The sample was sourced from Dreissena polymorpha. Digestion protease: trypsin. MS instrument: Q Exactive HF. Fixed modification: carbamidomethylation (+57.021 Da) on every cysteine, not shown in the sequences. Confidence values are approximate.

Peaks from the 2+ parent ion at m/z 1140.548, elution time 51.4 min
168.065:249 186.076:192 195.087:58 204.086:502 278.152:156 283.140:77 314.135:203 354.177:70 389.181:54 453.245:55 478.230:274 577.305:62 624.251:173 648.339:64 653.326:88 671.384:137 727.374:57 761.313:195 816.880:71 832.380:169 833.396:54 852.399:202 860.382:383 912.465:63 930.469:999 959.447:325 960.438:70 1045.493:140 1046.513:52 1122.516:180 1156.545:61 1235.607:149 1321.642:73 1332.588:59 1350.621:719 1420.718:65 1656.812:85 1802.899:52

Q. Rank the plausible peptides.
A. HGHYEHVVYIDPGQAVAEMK
Probability: 0.99

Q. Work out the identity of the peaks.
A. 195.087 [b2]; 278.152 [y2]; 283.140 [internal-PGQ]; 314.135 [b3-H2O]; 354.177 [internal-PGQA]; 389.181 [y3-H2O]; 453.245 [internal-PGQAV]; 478.230 [y4]; 577.305 [y5]; 624.251 [b5]; 648.339 [y6]; 761.313 [b6]; 816.880 [b14^2]; 832.380 [a7]; 852.399 [b15^2]; 860.382 [b7]; 912.465 [y9-H2O]; 930.469 [y9]; 959.447 [b8]; 1045.493 [y10]; 1122.516 [b9]; 1235.607 [b10]; 1321.642 [y12]; 1332.588 [b11-H2O]; 1350.621 [b11]; 1420.718 [y13]; 1656.812 [y15]

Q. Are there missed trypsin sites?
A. Zero missed sites.